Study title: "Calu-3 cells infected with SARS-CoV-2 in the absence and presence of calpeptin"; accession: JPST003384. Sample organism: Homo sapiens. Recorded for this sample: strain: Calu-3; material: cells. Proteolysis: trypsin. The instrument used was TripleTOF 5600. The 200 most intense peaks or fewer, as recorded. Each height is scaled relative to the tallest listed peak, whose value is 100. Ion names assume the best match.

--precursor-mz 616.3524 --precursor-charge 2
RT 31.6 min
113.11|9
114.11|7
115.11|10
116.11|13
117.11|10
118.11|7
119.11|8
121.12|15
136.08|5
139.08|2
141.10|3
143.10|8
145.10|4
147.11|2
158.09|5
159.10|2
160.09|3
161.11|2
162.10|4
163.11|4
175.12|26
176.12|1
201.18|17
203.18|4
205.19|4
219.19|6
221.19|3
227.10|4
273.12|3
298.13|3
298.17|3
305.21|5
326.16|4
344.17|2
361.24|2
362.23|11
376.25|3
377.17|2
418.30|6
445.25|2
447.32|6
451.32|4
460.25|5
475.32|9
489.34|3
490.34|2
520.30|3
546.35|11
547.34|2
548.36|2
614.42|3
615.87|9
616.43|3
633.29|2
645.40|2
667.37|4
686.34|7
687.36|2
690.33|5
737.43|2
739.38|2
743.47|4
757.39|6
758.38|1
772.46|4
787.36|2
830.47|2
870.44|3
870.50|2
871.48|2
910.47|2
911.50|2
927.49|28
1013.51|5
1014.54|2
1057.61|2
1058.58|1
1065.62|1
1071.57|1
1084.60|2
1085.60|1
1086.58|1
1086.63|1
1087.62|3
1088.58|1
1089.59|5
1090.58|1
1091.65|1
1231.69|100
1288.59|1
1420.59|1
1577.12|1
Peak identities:
175.12 y1+ +R
460.25 y4+ +VAD
686.34 y6+ +PE
757.39 y7+ +A
362.23 b1+ +(+304.21)-G
475.32 b2+ +L
546.35 b3+ +A
772.46 b5+ +PE
158.09 y1-NH3+
273.12 y2-NH3+
739.38 y7-H2O+
447.32 a2+
1231.69 precursor+
305.21 cleaved tag
113.11 reporter ion
114.11 reporter ion
115.11 reporter ion
116.11 reporter ion
117.11 reporter ion
118.11 reporter ion
119.11 reporter ion
121.12 reporter ion
176.12 y1+ iso1
Ranked matches:
- (+304.21)-GLAPEVADR (confident)
Theoretical neutral mass: 1230.6875 Da; Explained intensity: 55%; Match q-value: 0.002; Measured neutral mass: 1230.690 Da; Stretches of unproven order: P4-E5, V6-D8